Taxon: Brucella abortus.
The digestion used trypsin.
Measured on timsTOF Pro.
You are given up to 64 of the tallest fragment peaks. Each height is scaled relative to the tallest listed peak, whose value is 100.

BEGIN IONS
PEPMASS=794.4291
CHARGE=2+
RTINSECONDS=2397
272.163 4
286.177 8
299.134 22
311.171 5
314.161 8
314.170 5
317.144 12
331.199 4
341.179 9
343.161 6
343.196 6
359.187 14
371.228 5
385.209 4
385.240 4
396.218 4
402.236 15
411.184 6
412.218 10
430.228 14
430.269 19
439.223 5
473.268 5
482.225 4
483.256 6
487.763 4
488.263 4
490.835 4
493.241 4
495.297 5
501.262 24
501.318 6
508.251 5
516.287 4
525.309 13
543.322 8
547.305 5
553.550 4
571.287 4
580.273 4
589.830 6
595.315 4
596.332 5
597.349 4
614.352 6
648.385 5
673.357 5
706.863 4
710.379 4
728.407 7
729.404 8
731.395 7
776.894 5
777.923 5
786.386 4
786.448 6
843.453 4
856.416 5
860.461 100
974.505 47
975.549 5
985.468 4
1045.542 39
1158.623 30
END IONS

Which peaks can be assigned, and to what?
mz,ion
860.461,y8
974.505,y9
1045.542,y10
1158.623,y11
430.269,y4
402.236,a5
430.228,b5
359.187,b4
525.309,b6-H2O
317.144,int SGTA
412.218,b5-H2O
341.179,b4-H2O
543.322,b6
286.177,int TAL
728.407,b8
501.318,y5
343.196,int GTAL
614.352,b7
596.332,b7-H2O
648.385,y6
488.263,y9^2+ iso1
487.763,y9^2+
331.199,a4
710.379,b8-H2O

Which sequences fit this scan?
  ISGTALANPDFAALAR	0.99

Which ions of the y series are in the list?
y4, y5, y6, y8, y9, y10 and y11.

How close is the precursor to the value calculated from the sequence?
Theoretical m/z = 794.4281, thus error = +1.3 ppm.